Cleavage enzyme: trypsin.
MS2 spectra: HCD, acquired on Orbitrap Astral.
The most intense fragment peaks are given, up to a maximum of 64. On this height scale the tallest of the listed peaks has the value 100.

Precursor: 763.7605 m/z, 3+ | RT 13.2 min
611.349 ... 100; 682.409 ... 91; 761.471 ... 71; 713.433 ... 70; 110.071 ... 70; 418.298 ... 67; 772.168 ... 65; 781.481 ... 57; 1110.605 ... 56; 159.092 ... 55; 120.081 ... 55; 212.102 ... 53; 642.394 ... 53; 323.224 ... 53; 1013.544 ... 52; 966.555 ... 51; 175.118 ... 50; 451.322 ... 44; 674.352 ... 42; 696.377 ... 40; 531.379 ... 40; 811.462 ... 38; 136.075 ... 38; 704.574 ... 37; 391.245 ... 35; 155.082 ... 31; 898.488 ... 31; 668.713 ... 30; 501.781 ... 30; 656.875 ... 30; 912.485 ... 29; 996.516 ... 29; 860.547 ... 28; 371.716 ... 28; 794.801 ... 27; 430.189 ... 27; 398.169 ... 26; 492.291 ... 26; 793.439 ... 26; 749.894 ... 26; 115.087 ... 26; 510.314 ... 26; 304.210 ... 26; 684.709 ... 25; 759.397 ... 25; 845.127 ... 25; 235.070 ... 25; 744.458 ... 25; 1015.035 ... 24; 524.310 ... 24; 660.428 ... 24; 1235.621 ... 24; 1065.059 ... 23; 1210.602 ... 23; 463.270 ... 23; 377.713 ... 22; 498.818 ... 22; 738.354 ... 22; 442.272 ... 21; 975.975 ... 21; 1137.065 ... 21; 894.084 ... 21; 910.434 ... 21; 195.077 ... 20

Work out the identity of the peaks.
y1 +R 175.118
y6 642.394
y7 +A 713.433
y10 +GGW 1013.544
y11 +P 1110.605
b1 +(tmtpro)-I 418.298
b3 +TY 682.409
b4 +V 781.481
b6 +AN 966.555
y10-NH3 996.516
int. PGG 212.102
immonium Y 136.075
immonium W 159.092

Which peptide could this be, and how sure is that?
1. (tmtpro)-ITYVANVNPGGWAPASVLR - 0.99

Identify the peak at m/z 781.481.
m/z: 781.481 | Ion: b4 | Description: the first 4 residues (ITYV), charge 1+